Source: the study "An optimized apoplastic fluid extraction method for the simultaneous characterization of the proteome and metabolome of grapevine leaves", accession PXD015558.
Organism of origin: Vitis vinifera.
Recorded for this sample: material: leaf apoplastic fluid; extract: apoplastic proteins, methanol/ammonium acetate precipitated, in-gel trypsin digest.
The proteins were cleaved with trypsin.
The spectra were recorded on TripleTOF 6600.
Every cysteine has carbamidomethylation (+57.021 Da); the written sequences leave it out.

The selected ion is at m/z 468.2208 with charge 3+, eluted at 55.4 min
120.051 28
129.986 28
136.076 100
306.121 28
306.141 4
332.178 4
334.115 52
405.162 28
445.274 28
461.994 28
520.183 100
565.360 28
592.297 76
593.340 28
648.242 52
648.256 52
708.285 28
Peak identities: 136.076 = immonium Y, 306.121 = a(2), 334.115 = b(2), 405.162 = b(3), 445.274 = y(4), 520.183 = b(4), 648.242 = b(6)
Hits: {"(+26)-CFADAGYFINAK": "weak"}